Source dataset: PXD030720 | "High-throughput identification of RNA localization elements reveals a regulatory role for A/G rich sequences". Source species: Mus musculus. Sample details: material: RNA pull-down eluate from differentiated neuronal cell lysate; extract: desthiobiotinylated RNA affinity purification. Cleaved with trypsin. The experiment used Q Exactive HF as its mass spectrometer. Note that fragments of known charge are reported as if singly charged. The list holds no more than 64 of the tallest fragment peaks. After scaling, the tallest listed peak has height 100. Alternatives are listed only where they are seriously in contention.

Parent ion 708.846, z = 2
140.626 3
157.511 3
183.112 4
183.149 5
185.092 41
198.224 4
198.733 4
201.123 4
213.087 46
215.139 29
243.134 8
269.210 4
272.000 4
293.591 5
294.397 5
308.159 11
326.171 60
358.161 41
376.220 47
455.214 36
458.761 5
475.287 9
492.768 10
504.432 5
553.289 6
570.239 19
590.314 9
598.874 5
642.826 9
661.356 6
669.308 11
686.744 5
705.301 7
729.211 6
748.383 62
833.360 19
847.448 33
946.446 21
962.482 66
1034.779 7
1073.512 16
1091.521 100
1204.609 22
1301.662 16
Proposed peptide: DPLEDVSADVTQK
Certainty: 99%
Modifications: none
Elemental formula: C59H97N15O25
Calculated monoisotopic mass: 1415.6780 Da
Bond coverage: 10 of 12
Protein's organism: Mus musculus
Labelled peaks: y3 376.220, y4 475.287, y5 590.314, y6 661.356, y7 748.383, y8 847.448, y9 962.482, y10 1091.521, y11 1204.609, y12 1301.662, b2 213.087, b3 326.171, b4 455.214, b5 570.239, b6 669.308, y10-H2O 1073.512, b3-H2O 308.159, a2 185.092, internal-VT-H2O 183.112, internal-VT 201.123, internal-LE-CO 215.139, internal-LE 243.134, internal-LED 358.161